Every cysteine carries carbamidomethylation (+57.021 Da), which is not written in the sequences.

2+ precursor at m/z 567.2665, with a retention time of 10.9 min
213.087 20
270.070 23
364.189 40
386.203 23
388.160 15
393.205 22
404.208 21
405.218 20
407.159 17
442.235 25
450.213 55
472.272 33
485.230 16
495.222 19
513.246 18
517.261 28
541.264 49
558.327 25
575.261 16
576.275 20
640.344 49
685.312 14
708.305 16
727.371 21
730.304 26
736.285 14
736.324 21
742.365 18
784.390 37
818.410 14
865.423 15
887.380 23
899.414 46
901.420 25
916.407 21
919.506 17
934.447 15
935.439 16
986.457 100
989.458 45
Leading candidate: FSDGSVHQEK
Confidence: 0.99
Modified residues: none; Formula: C48H72N14O18; Precursor error: +3.1 ppm; Matched intensity: 46%; Cleavages seen: 7 of 9; Protein: DUF3570 domain-containing protein (SAMN05444388_12510, A0A1M5W928); Location: 239-248; Taxon: Flavobacterium johnsoniae; Measured neutral mass: 1132.518 Da; Specificity: one end was not made by the enzyme; Stretches of unproven order: Q8-K10
Fragment assignments:
404.208  y3
541.264  y4
640.344  y5
727.371  y6
364.189  y6(2+)
784.390  y7
899.414  y8
450.213  y8(2+)
986.457  y9
407.159  b4
730.304  b7
386.203  y3-H2O

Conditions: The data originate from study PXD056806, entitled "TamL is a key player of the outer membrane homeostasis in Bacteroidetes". The sample was prepared from Flavobacterium johnsoniae. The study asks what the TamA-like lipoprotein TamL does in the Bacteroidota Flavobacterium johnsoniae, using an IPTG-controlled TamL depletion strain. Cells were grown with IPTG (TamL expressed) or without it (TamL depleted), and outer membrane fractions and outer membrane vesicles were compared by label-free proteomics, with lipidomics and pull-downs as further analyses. Recorded for this sample: medium: CYE medium. Enzyme: trypsin. MS instrument: timsTOF Pro.